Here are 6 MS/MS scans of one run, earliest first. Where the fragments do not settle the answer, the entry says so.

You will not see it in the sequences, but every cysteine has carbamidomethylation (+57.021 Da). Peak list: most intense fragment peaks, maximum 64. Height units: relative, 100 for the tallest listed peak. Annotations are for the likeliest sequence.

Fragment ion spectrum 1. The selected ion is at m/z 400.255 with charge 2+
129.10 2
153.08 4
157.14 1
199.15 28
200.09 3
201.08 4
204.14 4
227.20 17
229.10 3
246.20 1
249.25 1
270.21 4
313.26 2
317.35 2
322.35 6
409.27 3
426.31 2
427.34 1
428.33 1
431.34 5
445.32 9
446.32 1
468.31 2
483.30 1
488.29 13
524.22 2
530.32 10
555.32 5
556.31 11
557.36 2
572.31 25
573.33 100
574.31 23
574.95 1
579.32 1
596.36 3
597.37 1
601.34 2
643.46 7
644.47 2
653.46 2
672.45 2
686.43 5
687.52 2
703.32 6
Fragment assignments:
y2 +GK: 204.14
y3 +I: 317.35
y4 +Q: 445.32
y5 +Q: 573.33
y6 +I: 686.43
b2 +LI: 227.20
b5 +QQI: 596.36
b6 +G: 653.46
y5-18: 555.32
y5-17: 556.31
a2: 199.15
y4 iso1: 446.32
y5-17 iso1: 557.36
y5 iso1: 574.31
b5 iso1: 597.37
y6 iso1: 687.52
Top hit: LIQQIGK (prob. 0.99)
Monoisotopic mass: 798.4963 Da; Neutral mass: 798.495 Da

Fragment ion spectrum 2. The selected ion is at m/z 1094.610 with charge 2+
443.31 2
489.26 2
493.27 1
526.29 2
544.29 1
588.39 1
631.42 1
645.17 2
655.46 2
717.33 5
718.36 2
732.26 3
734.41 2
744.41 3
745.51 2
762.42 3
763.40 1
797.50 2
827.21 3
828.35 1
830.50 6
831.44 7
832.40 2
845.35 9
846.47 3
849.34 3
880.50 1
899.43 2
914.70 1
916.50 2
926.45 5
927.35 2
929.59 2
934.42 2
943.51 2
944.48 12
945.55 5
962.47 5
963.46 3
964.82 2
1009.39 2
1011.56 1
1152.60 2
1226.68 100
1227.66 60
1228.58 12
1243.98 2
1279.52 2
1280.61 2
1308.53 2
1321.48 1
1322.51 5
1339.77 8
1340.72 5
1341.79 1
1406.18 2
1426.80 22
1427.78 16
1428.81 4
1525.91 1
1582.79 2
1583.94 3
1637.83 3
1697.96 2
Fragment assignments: no assignments
Top hit: no confident match
Neutral mass: 2187.205 Da

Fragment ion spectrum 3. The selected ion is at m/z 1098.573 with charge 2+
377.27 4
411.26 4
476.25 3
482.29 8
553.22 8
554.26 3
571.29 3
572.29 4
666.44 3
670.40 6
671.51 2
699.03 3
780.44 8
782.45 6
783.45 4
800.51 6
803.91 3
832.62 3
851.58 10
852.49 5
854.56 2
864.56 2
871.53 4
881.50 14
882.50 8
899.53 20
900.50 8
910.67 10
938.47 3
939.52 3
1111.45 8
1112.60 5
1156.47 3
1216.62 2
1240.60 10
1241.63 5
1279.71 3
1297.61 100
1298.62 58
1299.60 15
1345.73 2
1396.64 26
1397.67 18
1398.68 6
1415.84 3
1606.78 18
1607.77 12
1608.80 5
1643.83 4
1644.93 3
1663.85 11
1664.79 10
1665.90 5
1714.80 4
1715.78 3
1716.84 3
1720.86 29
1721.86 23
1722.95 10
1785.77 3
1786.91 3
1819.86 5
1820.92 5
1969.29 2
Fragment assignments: no assignments
Top hit: no reliable match
Neutral mass: 2195.131 Da

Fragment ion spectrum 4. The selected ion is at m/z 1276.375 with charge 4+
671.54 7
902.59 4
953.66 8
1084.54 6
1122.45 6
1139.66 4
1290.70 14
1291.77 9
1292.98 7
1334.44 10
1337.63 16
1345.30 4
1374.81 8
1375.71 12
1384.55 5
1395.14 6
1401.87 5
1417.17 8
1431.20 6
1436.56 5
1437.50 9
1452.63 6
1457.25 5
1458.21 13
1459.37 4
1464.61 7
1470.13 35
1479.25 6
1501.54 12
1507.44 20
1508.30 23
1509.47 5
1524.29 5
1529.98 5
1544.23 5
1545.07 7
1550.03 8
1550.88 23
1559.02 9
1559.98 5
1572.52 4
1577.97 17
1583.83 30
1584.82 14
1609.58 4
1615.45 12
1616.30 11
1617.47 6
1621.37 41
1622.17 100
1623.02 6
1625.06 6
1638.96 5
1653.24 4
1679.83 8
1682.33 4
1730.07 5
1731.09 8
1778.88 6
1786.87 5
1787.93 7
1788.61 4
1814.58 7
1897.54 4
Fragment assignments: no assignments
Top hit: unassigned
Neutral mass: 5101.471 Da

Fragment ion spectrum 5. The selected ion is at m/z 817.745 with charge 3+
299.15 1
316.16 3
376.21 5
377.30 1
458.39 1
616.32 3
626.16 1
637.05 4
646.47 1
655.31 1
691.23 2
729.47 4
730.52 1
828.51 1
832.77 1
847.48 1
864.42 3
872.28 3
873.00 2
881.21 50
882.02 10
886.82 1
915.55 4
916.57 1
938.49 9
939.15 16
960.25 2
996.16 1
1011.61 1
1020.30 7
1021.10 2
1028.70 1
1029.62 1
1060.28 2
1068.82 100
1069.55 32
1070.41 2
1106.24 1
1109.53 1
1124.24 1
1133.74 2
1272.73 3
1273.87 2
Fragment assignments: no assignments
Top hit: not identified
Neutral mass: 2450.213 Da

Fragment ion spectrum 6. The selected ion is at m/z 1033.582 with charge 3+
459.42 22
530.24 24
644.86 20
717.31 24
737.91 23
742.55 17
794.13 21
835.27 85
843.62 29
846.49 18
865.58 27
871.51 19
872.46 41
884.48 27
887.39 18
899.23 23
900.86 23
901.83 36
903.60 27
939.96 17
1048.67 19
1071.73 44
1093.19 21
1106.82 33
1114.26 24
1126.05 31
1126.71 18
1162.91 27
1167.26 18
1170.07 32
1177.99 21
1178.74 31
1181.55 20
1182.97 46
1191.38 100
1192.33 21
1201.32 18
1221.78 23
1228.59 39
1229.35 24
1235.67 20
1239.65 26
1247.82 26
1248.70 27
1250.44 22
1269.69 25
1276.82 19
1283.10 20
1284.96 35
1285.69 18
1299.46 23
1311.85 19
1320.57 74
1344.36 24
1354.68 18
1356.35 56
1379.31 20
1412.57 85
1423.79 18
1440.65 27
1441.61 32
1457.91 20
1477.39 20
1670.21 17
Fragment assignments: no assignments
Top hit: unassigned
Neutral mass: 3097.724 Da

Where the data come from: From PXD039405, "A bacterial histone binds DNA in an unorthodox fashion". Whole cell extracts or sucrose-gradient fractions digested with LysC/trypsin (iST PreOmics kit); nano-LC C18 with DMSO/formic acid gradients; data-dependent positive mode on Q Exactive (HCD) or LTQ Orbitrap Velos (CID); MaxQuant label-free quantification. Sample conditions: organism: Bdellovibrio bacteriovorus; material: cells; extract: sucrose gradient top fraction (soluble cytosolic proteins); method: LTQ Orbitrap Velos, CID, 120 min stepped gradient. Protein cleavage by trypsin. Peptides were fragmented with CID. Fragments were measured at unit resolution, so match them within 0.5 m/z.